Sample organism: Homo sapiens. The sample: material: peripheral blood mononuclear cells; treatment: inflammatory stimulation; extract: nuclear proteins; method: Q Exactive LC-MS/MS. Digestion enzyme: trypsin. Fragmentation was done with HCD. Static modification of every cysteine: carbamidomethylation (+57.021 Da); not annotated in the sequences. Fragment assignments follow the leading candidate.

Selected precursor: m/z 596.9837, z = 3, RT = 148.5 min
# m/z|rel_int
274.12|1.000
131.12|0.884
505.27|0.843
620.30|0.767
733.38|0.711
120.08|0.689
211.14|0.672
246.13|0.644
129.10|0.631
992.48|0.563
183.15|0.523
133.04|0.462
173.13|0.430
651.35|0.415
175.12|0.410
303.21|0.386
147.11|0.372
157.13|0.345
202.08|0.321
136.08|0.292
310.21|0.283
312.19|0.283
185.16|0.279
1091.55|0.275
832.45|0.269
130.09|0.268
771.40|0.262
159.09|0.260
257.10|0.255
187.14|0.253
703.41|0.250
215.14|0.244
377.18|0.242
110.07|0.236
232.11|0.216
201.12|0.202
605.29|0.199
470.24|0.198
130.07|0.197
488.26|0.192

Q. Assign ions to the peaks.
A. 147.11 -> y1, 303.21 -> y2, 505.27 -> y4, 620.30 -> y5, 733.38 -> y6, 832.45 -> y7, 992.48 -> y8, 1091.55 -> y9, 651.35 -> y11^2, 274.12 -> b2, 488.26 -> b4, 129.10 -> y1-18, 130.09 -> y1-17, 470.24 -> b4-18, 246.13 -> a2, 183.15 -> PL-28 internal, 187.14 -> IT-28 internal, 211.14 -> PL internal, 215.14 -> IT internal, 310.21 -> PLV internal, 312.19 -> ITP internal, 133.04 -> immonium C(cam)

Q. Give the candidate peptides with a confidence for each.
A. LCITPLVCVLN[Deamidated]SDRK (99%)

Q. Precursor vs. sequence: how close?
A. The calculated value is m/z 596.9831, and the resulting error is +1.1 ppm.

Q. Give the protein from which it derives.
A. Schlafen family member 5 (SLFN5, Q08AF3), residues 488 to 502.

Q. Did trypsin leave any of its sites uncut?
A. n = 1; after R14.